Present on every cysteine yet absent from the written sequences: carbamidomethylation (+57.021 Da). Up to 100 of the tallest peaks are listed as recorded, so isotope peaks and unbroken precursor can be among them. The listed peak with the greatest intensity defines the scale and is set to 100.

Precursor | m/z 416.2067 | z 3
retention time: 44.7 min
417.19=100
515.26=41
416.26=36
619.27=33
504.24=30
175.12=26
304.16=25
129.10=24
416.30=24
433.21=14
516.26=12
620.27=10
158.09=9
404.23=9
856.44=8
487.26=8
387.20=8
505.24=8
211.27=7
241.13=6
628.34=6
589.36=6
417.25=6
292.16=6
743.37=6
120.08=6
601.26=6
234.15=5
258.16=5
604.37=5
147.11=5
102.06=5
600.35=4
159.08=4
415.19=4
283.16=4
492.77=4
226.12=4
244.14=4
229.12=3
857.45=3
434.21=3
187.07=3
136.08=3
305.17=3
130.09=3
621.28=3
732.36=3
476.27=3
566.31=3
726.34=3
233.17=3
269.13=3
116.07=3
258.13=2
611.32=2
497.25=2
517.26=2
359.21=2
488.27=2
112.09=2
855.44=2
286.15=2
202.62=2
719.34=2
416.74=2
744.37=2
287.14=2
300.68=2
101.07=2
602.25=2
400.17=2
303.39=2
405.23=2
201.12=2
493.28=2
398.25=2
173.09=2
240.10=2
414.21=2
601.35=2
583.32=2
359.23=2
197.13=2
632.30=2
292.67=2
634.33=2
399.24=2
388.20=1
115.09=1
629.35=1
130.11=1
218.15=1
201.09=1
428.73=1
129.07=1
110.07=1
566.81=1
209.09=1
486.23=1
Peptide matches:
#1 TREQLDAEER (prob. 0.99)
Mods: none | Precursor error: +2.7 ppm | Share of listed intensity explained: 50% | Bond coverage: 8 of 9 | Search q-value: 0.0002 | Protein match: Small ribosomal subunit protein mS25 (mRpS25, Q9VY28) | Observed mass: 1245.598 Da | Order taken from the database: T1-R2
Fragment ions: 101.07 = immonium Q, 102.06 = immonium E, 112.09 = immonium R-NH3, 158.09 = y1-NH3, 159.08 = int(DA-CO), 173.09 = int(AE-CO), 175.12 = y1, 187.07 = int(DA), 201.09 = int(AE), 201.12 = int(LD-CO), 229.12 = int(LD), 241.13 = b2-NH3, 258.13 = b4(2+), 258.16 = b2, 286.15 = y2-H2O, 287.14 = y2-NH3, 304.16 = y2, 305.17 = y2 iso1, 359.21 = a3, 387.20 = b3, 388.20 = b3 iso1, 414.21 = int(REQ), 415.19 = y3-H2O, 433.21 = y3, 434.21 = y3 iso1, 486.23 = y4-H2O, 487.26 = a4, 488.27 = a4 iso1, 497.25 = b4-H2O, 504.24 = y4, 505.24 = y4 iso1, 515.26 = b4, 516.26 = b4 iso1, 517.26 = b4 iso2, 600.35 = a5, 601.26 = y5-H2O, 601.35 = a5 iso1, 611.32 = b5-NH3, 619.27 = y5, 620.27 = y5 iso1, 621.28 = y5 iso2, 628.34 = b5, 629.35 = b5 iso1, 726.34 = b6-NH3, 732.36 = y6, 743.37 = b6, 744.37 = b6 iso1

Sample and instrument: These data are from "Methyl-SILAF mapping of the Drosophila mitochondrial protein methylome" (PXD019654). Sample from Drosophila melanogaster. The enzyme used for digestion was trypsin. Acquired with HCD fragmentation.